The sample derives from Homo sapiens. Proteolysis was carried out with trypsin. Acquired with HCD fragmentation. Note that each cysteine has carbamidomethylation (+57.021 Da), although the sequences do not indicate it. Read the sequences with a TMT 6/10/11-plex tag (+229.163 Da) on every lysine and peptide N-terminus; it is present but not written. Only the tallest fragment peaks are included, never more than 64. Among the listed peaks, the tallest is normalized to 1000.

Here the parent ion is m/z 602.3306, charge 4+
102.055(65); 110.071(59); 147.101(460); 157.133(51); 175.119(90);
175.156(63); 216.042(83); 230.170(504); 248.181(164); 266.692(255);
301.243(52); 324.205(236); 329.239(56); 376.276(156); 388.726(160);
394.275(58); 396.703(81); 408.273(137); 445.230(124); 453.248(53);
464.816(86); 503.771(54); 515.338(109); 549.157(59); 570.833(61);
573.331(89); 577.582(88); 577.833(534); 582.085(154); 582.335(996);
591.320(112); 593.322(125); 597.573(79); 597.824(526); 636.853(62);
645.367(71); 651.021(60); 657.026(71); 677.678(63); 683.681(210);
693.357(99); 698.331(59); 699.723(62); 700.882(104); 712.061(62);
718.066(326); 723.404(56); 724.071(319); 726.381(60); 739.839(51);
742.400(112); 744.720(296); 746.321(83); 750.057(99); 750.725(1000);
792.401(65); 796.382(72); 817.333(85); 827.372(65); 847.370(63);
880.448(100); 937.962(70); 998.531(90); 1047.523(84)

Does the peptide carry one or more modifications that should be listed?
Modified: yes (phosphorylation on Y6).

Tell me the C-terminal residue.
Lysine [K].

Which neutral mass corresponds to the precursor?
Evaluating 4 × (m/z − 1.00728) gives 2405.293 Da.

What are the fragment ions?
  376.276 y1 +K
  266.692 y2(2+) +R
  324.205 y3(2+) +D
  388.726 y4(2+) +E
  453.248 y5(2+) +E
  503.771 y6(2+) +T
  739.839 y9(2+) +TY[+79.9663]Q
  796.382 y10(2+) +L
  693.357 y12(3+) +KE
  329.239 b1 +V
  408.273 b3(2+) +KE
  464.816 b4(2+) +L
  515.338 b5(2+) +T
  636.853 b6(2+) +Y[+79.9663]
  700.882 b7(2+) +Q
  880.448 b10(2+) +TEE
  937.962 b11(2+) +D
  677.678 b12(3+) +R
  742.400 b8-18(2+)
  301.243 a1
  577.833 prec-98(4+)
  597.824 prec-18(4+)
  102.055 immonium E
  216.042 immonium Y(ph)
  230.170 cleaved tag

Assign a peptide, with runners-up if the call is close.
VKELTY[+79.9663]QTEEDRK (prob. 0.99)